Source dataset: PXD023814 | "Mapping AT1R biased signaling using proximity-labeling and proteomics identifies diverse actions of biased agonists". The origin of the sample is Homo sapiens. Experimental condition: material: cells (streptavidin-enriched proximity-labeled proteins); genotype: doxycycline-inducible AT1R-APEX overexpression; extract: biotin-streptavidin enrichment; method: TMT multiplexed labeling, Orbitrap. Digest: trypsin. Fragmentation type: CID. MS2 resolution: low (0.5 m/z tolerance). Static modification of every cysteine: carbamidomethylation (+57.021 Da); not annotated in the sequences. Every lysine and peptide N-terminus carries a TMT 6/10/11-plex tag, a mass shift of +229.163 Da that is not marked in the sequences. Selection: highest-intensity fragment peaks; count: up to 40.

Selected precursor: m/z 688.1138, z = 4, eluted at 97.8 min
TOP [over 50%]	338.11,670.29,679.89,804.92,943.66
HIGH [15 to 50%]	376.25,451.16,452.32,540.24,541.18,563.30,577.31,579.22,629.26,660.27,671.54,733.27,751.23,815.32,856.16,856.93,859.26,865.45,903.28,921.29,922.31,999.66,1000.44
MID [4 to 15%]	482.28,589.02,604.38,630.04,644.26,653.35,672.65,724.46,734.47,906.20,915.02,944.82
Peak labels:
y2 +YR	338.11
y3 +L	451.16
y4 +Q	579.22
y6 +AT	751.23
y6^2	376.25
y8 +GL	921.29
b2 +FW	563.30
b8^2	644.26
b11^2 +VLE	815.32
b12^2 +T	865.45
b13^2 +V	915.02
b14^2 +G	943.66
b15^2 +L	1000.44
y6-18	733.27
y6-18 13C	734.47
Suggested sequence: FWLADCHQVLETVGLATQLYR (high)
PTMs: only the fixed ones
Monoisotopic mass: 2748.4260 Da
Precursor mass error: +0.0 ppm
Matched intensity: 44%
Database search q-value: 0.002
Protein: Ankyrin-3 (ANK3, Q12955)
Species: Homo sapiens
Neutral mass: 2748.426 Da
Residues whose order the peaks leave open: F1-W2, L3-Q8, V9-E11, A16-T17, Y20-R21